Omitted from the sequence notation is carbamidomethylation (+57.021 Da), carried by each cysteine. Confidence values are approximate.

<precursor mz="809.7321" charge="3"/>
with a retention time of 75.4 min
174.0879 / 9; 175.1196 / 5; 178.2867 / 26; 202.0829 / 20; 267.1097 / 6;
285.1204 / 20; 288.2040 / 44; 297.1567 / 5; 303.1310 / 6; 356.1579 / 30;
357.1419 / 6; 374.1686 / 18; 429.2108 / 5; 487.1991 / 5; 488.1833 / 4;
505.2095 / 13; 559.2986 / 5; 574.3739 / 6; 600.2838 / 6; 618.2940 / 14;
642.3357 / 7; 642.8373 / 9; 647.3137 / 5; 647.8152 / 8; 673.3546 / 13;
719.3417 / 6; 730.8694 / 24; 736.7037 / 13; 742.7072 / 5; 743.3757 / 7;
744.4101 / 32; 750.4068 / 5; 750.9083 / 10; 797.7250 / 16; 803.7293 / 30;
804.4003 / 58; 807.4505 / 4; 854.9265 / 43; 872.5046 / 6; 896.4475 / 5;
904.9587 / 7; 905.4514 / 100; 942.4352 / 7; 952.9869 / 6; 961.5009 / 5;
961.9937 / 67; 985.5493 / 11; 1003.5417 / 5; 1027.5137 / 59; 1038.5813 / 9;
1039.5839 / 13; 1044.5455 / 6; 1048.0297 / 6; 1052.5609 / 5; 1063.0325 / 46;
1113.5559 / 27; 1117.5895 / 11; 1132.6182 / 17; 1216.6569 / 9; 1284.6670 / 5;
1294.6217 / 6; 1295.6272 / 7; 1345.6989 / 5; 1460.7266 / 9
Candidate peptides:
* NSTAMLTTFN[Deamidated]EVNMKPIMDLR	confident, 99%
Formula: C103H171N27O34S3
Share of listed intensity explained: 77%
Protein match: Dihydrolipoyllysine-residue succinyltransferase component of 2-oxoglutarate dehydrogenase complex (sucB, P0AFG7)
Ions assigned: y15²⁺ at 905.4514 | y16²⁺ at 961.9937 | y17²⁺ at 1027.5137 | y13²⁺ at 804.4003 | y18²⁺ at 1063.0325 | y2 at 288.2040 | y14²⁺ at 854.9265 | y6 at 744.4101 | b4-H2O at 356.1579 | precursor-H2O³⁺ at 803.7293 | y19²⁺ at 1113.5559 | y12²⁺ at 730.8694 | b3-H2O at 285.1204 | b2 at 202.0829 | b4 at 374.1686 | b6 at 618.2940 | y11²⁺ at 673.3546 | b5 at 505.2095 | y9 at 1117.5895 | y12 at 1460.7266 | y10 at 1216.6569 | a2 at 174.0879 | b3 at 303.1310 | y7 at 872.5046 | b6-H2O at 600.2838 | b7 at 719.3417 | b4-NH3 at 357.1419 | y16-H2O²⁺ at 952.9869 | y11 at 1345.6989 | y15-H2O²⁺ at 896.4475 | y19³⁺ at 742.7072 | y8 at 1003.5417 | b5-H2O at 487.1991 | y1 at 175.1196 | y9²⁺ at 559.2986 | b5-NH3 at 488.1833

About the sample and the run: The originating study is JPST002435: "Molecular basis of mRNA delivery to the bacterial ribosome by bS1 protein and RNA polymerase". This one is from Escherichia coli. Recorded for this sample: fraction: peptide SEC fraction 8. Proteins were proteolysed with trypsin. Fragmentation: HCD; instrument: Orbitrap Fusion Lumos.